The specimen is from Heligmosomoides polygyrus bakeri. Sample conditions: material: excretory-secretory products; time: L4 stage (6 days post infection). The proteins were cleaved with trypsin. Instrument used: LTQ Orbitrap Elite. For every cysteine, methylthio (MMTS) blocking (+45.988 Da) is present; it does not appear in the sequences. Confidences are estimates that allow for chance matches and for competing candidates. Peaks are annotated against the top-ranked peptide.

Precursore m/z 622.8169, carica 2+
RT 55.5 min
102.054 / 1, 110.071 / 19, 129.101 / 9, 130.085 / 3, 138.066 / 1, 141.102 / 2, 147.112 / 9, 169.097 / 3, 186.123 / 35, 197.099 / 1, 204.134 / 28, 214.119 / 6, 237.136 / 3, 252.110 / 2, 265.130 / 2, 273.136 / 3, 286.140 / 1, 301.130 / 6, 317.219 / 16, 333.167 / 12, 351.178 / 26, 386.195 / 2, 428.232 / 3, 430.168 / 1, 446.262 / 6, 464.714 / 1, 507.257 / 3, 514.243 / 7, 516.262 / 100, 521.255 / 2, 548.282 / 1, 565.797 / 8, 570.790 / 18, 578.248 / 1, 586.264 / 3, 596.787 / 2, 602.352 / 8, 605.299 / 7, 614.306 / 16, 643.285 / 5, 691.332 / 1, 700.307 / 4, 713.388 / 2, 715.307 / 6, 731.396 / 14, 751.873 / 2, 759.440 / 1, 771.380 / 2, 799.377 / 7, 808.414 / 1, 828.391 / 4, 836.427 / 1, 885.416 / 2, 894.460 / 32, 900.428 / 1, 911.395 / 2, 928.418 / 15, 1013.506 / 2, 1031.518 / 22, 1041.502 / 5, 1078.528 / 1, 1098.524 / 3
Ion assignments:
147.112,y1
204.134,y2
317.219,y3
446.262,y4
602.352,y6
731.396,y7
894.460,y8
1031.518,y9
516.262,y9^2+
565.797,y10^2+
214.119,b2
351.178,b3
514.243,b4
643.285,b5
700.307,b6
799.377,b7
928.418,b8
464.714,b8^2+
1041.502,b9
521.255,b9^2+
1098.524,b10
129.101,y1-18
130.085,y1-17
713.388,y7-18
1013.506,y9-18
507.257,y9-18^2+
333.167,b3-18
911.395,b8-17
186.123,a2
771.380,a7
900.428,a8
614.306,precursor-17^2+
237.136,internal VH
273.136,internal HY-28
286.140,internal EGV
301.130,internal HY
102.054,imm E
110.071,imm H
Ranking:
1. NVHYEGVELGK (very high, 99%)
PTMs: none
Formula: C55H85N15O18
Calculated mass: 1243.6197 Da
Mass error: -0.4 ppm
Explained intensity: 86%
Backbone bonds with an ion: 10 of 10
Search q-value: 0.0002
Precursor neutral mass: 1243.619 Da